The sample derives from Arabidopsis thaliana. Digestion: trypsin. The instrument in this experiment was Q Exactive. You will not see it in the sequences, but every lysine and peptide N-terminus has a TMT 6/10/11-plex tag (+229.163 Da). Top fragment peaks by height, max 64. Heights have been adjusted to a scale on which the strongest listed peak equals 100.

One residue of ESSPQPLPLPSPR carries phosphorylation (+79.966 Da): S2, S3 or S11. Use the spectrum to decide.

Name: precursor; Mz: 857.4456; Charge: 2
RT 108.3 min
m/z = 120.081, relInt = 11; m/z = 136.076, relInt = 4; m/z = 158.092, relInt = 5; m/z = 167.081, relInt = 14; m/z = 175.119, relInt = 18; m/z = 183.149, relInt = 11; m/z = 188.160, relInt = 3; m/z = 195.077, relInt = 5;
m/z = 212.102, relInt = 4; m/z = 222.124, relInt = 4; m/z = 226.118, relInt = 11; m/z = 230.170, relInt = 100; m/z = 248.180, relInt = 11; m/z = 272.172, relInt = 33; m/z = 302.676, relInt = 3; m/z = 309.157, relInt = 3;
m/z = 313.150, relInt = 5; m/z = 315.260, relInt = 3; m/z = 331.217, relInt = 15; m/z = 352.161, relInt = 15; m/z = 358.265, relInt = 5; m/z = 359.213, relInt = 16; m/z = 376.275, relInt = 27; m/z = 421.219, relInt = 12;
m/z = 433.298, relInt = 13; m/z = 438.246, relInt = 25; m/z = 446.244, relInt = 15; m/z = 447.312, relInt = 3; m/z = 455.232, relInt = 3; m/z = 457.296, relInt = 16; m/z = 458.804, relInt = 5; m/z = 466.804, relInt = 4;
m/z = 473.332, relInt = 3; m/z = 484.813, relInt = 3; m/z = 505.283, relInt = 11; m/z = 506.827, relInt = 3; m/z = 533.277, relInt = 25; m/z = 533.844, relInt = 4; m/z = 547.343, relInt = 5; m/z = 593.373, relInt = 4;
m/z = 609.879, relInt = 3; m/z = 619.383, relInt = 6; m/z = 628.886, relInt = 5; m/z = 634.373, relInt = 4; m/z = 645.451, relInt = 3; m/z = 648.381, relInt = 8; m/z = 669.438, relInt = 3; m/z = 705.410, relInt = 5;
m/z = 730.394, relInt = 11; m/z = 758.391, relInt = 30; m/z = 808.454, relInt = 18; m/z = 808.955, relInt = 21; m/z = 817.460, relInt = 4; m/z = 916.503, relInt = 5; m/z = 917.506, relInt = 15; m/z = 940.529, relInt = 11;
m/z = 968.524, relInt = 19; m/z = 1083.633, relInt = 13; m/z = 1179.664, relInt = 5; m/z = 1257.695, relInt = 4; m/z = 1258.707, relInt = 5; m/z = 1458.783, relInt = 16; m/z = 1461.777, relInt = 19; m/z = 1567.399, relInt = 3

S11 is the site: ESSPQPLPLPS(+79.97)PR. Checked against b3 at 533.277, b5 at 758.391 and b7 at 968.524: S11 fits, no fit for S3. A fit to b3 at 533.277, b5 at 758.391 and b7 at 968.524 is obtained with S11 and not with S2.

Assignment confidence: 0.99
Fragment assignments:
y1	175.119
y2	272.172
b1	359.213
b2	446.244
b3	533.277
b5	758.391
b7	968.524
y1-NH3	158.092
y4-H3PO4	438.246
y6-H3PO4	648.381
y7-H2O 2+	421.219
y10-H3PO4	1083.633
b10-H2O	1257.695
a1	331.217
a3	505.283
a5	730.394
a7	940.529
p-H3PO4 2+	808.454
int(SPQ)	313.150
intact tag	230.170
p-H3PO4 2+ isotope	808.955
b10-H2O isotope	1258.707